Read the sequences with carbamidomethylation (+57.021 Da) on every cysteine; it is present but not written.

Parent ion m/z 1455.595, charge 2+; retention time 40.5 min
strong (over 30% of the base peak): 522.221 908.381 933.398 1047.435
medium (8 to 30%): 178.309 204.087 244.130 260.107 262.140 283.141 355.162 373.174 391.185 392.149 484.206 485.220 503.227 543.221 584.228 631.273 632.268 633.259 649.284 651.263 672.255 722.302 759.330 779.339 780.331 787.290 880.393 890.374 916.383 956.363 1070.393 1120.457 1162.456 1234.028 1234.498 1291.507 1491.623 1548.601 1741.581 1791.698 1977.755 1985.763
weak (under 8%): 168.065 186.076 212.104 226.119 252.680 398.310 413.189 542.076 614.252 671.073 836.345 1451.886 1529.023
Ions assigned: y_2 (262.140); y_3 (391.185); y_4 (522.221); y_5 (651.263); y_6 (722.302); y_7 (836.345); y_8 (933.398); y_9 (1047.435); y_10 (1162.456); y_11 (1291.507); y_13 (1548.601); b_2 (260.107); b_4 (503.227); b_5 (632.268); b_6 (779.339); b_7 (908.381); b_9 (1120.457); b_10 (1234.498); b_12 (1491.623); b_16 (1977.755); y_2-18 (244.130); y_3-18 (373.174); y_5-18 (633.259); y_8-17 (916.383); y_17-17 (1985.763); b_4-18 (485.220); b_5-18 (614.252); b_7-18 (890.374); internal-NP (212.104); internal-PNA (283.141); internal-PNAEM (543.221); internal-PDNQE (584.228)
Proposed peptide: MQKDEFEPDNQEQEDNPNAEMEDK (prob. 99%)
PTMs: none | Molecular formula: C117H176N32O51S2 | Intensity explained: 70% | Bonds covered: 19 of 23 | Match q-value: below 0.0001 | Protein match: SPARC-like protein 1 (SPARCL1, A0A6J2DC08) | Location: 265-288 | Organism: Zalophus californianus

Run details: The biological source of the sample is Zalophus californianus. Protease for the digest: trypsin. MS/MS acquired on Orbitrap Fusion Lumos.